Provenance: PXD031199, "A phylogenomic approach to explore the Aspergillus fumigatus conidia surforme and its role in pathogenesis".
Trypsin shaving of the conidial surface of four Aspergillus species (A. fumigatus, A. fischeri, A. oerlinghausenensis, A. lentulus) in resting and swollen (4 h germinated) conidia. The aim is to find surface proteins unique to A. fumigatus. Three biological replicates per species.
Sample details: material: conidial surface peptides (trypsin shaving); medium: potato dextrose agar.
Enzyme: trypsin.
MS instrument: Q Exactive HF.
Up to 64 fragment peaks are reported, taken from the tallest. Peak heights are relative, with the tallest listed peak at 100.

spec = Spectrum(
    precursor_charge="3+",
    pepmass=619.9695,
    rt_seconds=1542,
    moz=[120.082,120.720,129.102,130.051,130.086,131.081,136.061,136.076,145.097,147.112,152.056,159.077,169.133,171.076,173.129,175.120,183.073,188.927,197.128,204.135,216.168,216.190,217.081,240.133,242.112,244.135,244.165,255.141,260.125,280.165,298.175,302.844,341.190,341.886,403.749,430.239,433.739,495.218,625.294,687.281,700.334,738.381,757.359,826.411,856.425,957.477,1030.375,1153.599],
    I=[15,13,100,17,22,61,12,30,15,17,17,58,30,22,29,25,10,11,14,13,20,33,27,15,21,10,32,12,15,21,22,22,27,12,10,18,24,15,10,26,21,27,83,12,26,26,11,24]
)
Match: SATDSTAAPVTVGGSSQHGK
Reliability: secure, 99%
Modified residues: none
Elemental formula: C75H124N24O31
Theoretical neutral mass: 1856.8864 Da
Mass error: +0.1 ppm
Intensity explained: 50%
Bond coverage: 10 of 19
Neutral mass: 1856.887 Da
Order not shown by the fragments: S1-A2, D4-A8, P9-V10, G14-Q17
Peak labels:
129.102,y1-H2O+
130.086,y1-NH3+
131.081,a2+
147.112,y1+
159.077,b2+
204.135,y2+
240.133,internal-AAP
242.112,b3-H2O+
260.125,b3+
280.165,internal-PVT-H2O
298.175,internal-PVT
341.190,y3+
700.334,y7+
757.359,y8+
856.425,y9+
957.477,y10+
1153.599,y12+